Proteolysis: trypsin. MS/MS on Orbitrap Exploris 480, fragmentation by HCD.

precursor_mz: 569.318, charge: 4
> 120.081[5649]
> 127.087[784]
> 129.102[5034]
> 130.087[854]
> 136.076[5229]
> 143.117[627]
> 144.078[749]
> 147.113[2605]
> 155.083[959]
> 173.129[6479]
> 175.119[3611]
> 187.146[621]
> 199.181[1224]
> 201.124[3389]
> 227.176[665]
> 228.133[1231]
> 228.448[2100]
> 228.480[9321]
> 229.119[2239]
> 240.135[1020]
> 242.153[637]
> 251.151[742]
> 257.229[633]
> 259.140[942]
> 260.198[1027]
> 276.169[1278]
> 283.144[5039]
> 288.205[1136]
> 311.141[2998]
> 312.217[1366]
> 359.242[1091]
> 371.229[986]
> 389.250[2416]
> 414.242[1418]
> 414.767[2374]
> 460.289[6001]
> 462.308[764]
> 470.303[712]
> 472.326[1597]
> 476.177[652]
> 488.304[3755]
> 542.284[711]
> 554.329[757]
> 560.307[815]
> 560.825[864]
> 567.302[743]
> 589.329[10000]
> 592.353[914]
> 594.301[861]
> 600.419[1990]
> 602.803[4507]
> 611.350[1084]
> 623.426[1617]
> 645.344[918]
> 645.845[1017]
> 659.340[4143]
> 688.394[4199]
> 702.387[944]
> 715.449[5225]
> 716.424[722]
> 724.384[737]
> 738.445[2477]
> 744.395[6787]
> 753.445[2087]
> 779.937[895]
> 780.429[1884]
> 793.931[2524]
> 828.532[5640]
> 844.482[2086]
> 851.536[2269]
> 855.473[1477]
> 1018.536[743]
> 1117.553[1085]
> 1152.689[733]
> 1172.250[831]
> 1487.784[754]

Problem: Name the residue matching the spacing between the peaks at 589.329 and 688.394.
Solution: Spacing 99.065 -> valine (V), residue mass 99.068.

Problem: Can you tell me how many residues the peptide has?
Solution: It has 21 residues.

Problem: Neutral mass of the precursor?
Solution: 2273.243 Da = 4 × (m/z − 1.00728).

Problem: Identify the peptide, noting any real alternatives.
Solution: KELVGEYGRGDLIGVVEALTR [near certain]

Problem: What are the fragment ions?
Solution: 175.119 is y1; 276.169 is y2; 389.250 is y3; 460.289 is y4; 589.329 is y5; 688.394 is y6; 844.482 is y8; 371.229 is b3; 470.303 is b4; 602.803 is b11++; 659.340 is b12++; 1487.784 is b14; 744.395 is b14++; 793.931 is b15++; 259.140 is y2-NH3; 414.242 is y8-NH3++; 240.135 is b2-H2O; 136.076 is immonium Y